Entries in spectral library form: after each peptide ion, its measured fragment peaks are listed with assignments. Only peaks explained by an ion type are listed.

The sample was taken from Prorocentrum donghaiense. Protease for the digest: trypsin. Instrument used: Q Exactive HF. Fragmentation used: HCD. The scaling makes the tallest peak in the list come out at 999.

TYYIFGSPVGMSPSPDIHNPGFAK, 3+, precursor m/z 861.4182
{104.053, 29} [immonium M]
{110.071, 27} [immonium H]
{120.081, 194} [immonium F]
{129.102, 112} [y(1)-H2O]
{130.086, 24} [y(1)-NH3]
{136.075, 604} [immonium Y]
{147.113, 107} [y(1)]
{155.081, 24} [internal PG]
{157.097, 45} [internal VG]
{169.133, 178} [internal PV-CO]
{185.091, 58} [internal SP]
{197.127, 88} [internal PV]
{201.123, 18} [y(2)-NH3]
{205.097, 30} [internal FG]
{218.149, 87} [y(2)]
{224.102, 20} [internal GSP-H2O]
{233.164, 65} [internal IF-CO]
{237.123, 999} [a(2)]
{242.113, 26} [internal GSP]
{249.159, 270} [internal YI-CO]
{254.149, 149} [internal PVG]
{261.158, 82} [internal IF]
{265.117, 904} [b(2)]
{276.102, 24} [internal GMS]
{277.154, 85} [internal YI]
{292.130, 28} [internal FGS]
{299.136, 21} [internal YY-CO]
{327.134, 65} [internal YY]
{341.181, 53} [internal GSPV]
{385.189, 68} [internal PVGM]
{410.168, 23} [b(3)-H2O]
{422.238, 18} [y(4)]
{428.180, 423} [b(3)]
{472.220, 81} [internal PVGMS]
{513.267, 25} [a(4)]
{519.291, 351} [y(5)]
{523.254, 24} [b(4)-H2O]
{541.263, 66} [b(4)]
{577.273, 18} [internal PDIHN]
{633.332, 131} [y(6)]
{770.389, 86} [y(7)]
{883.476, 86} [y(8)]
{1021.484, 18} [y(20)++]
{1095.562, 126} [y(10)]
{1232.583, 20} [y(23)-NH3++]
{1262.621, 18} [y(12)-NH3]
{1279.639, 315} [y(12)]
{1366.670, 115} [y(13)]
{1497.709, 23} [y(14)]
{1554.738, 82} [y(15)]
Confidence in the match: firm, 99%

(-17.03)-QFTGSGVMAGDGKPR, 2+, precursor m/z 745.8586
{101.071, 247} [immonium Q]
{104.053, 77} [immonium M]
{120.081, 253} [immonium F]
{129.102, 762} [internal GV-CO]
{129.112, 45} [immonium R]
{145.061, 41} [internal GS]
{157.097, 118} [internal GV]
{158.093, 43} [y(1)-NH3]
{159.077, 123} [internal TG]
{175.119, 433} [y(1)]
{186.124, 43} [internal GK]
{226.119, 171} [internal SGV-H2O]
{226.156, 135} [internal KP]
{228.098, 56} [internal TGS-H2O]
{231.114, 45} [a(2)]
{244.130, 50} [internal SGV]
{246.109, 56} [internal TGS]
{255.149, 43} [y(2)-NH3]
{272.171, 453} [y(2)]
{342.145, 174} [b(3)-H2O]
{360.157, 192} [b(3)]
{399.164, 215} [b(4)-H2O]
{417.175, 365} [b(4)]
{457.288, 503} [y(4)]
{486.201, 211} [b(5)-H2O]
{504.207, 64} [b(5)]
{543.220, 451} [b(6)-H2O]
{561.230, 224} [b(6)]
{572.313, 49} [y(5)]
{629.336, 492} [y(6)]
{632.304, 69} [a(7)]
{660.302, 170} [b(7)]
{700.372, 662} [y(7)]
{831.413, 999} [y(8)]
{930.487, 187} [y(9)]
{987.504, 321} [y(10)]
{1074.548, 131} [y(11)]
{1131.571, 140} [y(12)]
Confidence in the match: firm, 99%